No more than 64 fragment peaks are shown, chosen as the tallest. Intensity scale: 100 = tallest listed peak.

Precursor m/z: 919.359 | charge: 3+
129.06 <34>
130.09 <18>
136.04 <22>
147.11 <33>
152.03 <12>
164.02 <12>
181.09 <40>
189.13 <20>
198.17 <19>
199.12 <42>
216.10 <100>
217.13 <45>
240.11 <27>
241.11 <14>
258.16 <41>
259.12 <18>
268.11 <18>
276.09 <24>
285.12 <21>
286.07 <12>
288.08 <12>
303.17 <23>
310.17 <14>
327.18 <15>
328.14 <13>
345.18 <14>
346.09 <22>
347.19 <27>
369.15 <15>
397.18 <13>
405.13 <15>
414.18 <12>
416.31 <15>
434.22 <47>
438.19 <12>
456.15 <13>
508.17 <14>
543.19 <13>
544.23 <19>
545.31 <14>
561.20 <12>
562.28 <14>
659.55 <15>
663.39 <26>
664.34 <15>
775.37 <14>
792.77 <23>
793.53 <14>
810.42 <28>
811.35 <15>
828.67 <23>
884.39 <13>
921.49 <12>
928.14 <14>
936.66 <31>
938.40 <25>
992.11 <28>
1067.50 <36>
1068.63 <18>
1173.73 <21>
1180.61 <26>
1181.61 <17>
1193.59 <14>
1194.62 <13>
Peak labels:
- 147.11: y(1) +K
- 276.09: y(2) +E
- 347.19: y(3) +A
- 434.22: y(4) +S
- 562.28: y(5) +Q
- 663.39: y(6) +T
- 810.42: y(7) +F
- 938.40: y(8) +Q
- 1067.50: y(9) +E
- 1180.61: y(10) +L
- 659.55: y(11) 2+ +H
- 216.10: b(2) +SQ
- 303.17: b(3) +S
- 561.20: b(5) +EE
- 129.06: y(1)-H2O
- 258.16: y(2)-H2O
- 198.17: b(2)-H2O
- 199.12: b(2)-NH3
- 285.12: b(3)-H2O
- 414.18: b(4)-H2O
- 543.19: b(5)-H2O
- 544.23: b(5)-NH3 or y(5)-H2O
- 664.34: y(6) M+1
- 811.35: y(7) M+1
- 1068.63: y(9) M+1
- 1181.61: y(10) M+1
Peptide call: SQSEEQS[+79.9663]EAS[+79.9663]SEHLEQFTQSAEK
Confidence: 0.35
Alternative assignments: SQSEEQSEAS[+79.9663]S[+79.9663]EHLEQFTQSAEK 0.35; SQSEEQS[+79.9663]EASS[+79.9663]EHLEQFTQSAEK 0.30
Protein's organism: Mus musculus; Measured neutral mass: 2755.055 Da

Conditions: The sample was prepared from Mus musculus. The peptides were measured on Orbitrap Fusion Lumos. Fragment tolerance: 0.5 m/z.